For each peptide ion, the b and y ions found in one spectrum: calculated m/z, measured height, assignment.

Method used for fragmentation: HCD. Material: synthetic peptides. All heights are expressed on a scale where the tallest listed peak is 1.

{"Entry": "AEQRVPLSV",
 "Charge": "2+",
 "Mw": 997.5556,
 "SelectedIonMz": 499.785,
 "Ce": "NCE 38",
 "mz": [118.09, 201.09, 205.12, 243.13, 292.66, 329.15, 341.19, 415.26, 485.25, 584.32, 670.42, 794.45, 798.48, 881.48, 927.53],
 "intensity": [0.51, 0.18, 0.92, 0.08, 0.11, 0.04, 0.20, 0.10, 1.00, 0.76, 0.10, 0.55, 0.32, 0.15, 0.02],
 "assignment": ["y1", "b2", "y2", "b4(2+)", "b5(2+)", "b3", "b6(2+)", "y4", "b4", "b5", "y6", "b7", "y7", "b8", "y8"]}

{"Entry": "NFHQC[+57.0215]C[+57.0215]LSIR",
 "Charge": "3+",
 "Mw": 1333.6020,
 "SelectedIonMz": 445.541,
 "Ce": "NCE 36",
 "mz": [175.12, 288.20, 344.14, 375.24, 399.18, 488.32, 527.24, 537.25, 648.35, 687.27, 808.38, 936.44],
 "intensity": [0.51, 0.23, 0.02, 1.00, 0.10, 0.43, 0.08, 0.04, 0.16, 0.04, 0.14, 0.15],
 "assignment": ["y1", "y2", "b5(2+)", "y3", "b3", "y4", "b4", "y8(2+)", "y5", "b5", "y6", "y7"]}

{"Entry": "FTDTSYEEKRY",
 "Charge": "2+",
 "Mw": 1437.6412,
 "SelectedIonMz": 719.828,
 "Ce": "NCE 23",
 "mz": [249.12, 338.18, 364.15, 465.20, 466.28, 487.73, 538.26, 552.23, 595.32, 595.77, 629.29, 646.29, 715.29, 724.36, 844.34, 887.43, 973.38, 974.46, 1075.51, 1101.47, 1190.53, 1291.58],
 "intensity": [0.35, 0.19, 0.21, 0.20, 0.40, 0.05, 0.75, 0.08, 0.23, 1.00, 0.48, 0.97, 0.05, 0.44, 0.06, 0.52, 0.13, 0.66, 0.35, 0.05, 0.76, 0.11],
 "assignment": ["b2", "y2", "b3", "b4", "y3", "y7(2+)", "y8(2+)", "b5", "y4", "y9(2+)", "b10(2+)", "y10(2+)", "b6", "y5", "b7", "y6", "b8", "y7", "y8", "b9", "y9", "y10"]}

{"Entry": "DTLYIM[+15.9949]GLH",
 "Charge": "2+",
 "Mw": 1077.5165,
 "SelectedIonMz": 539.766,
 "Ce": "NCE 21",
 "mz": [156.08, 217.08, 269.16, 326.18, 330.17, 375.19, 431.73, 473.22, 482.25, 493.23, 586.30, 606.31, 749.37, 753.35, 862.45],
 "intensity": [0.06, 0.32, 0.01, 0.13, 0.26, 0.10, 0.57, 0.29, 0.04, 0.21, 0.70, 0.05, 1.00, 0.03, 0.33],
 "assignment": ["y1", "b2", "y2", "y3", "b3", "y6(2+)", "y7(2+)", "y4", "y8(2+)", "b4", "y5", "b5", "y6", "b6", "y7"]}

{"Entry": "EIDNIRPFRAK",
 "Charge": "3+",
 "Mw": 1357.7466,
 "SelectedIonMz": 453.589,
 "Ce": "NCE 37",
 "mz": [147.11, 218.15, 309.69, 374.25, 387.74, 444.28, 501.30, 521.32, 558.82, 615.36, 618.37],
 "intensity": [0.06, 0.05, 0.05, 0.03, 0.18, 0.32, 0.49, 0.04, 1.00, 0.09, 0.66],
 "assignment": ["y1", "y2", "y5(2+)", "y3", "y6(2+)", "y7(2+)", "y8(2+)", "y4", "y9(2+)", "y10(2+)", "y5"]}